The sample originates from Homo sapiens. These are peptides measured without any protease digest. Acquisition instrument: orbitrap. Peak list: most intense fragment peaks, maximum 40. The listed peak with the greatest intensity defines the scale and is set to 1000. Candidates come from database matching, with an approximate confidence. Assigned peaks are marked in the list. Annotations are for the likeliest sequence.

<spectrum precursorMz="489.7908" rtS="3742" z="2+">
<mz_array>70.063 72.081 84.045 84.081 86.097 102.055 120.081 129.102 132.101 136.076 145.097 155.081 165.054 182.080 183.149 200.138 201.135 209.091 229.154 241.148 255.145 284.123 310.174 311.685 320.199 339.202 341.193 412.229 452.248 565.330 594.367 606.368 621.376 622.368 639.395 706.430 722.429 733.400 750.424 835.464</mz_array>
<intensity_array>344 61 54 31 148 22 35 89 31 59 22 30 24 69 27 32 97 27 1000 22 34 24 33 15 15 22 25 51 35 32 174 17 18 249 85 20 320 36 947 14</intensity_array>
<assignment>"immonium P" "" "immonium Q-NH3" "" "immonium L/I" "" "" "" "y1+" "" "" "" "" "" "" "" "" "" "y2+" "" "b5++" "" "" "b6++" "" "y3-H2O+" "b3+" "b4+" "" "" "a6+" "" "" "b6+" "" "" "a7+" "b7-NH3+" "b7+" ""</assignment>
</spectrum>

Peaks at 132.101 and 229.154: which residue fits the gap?
The gap comes to 97.053. The residue that fits is proline (P), residue mass 97.053.

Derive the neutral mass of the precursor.
By the relation M = (m/z − 1.00728) × 2, M is 977.567 Da.

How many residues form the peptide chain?
Its length is 9 residues.

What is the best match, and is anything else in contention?
SPRAPLQPL
Probability correct: 0.99

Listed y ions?
y1 and y2.

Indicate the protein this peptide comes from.
Tubby-related protein 4 (TULP4, Q9NRJ4), residues 1004 to 1012.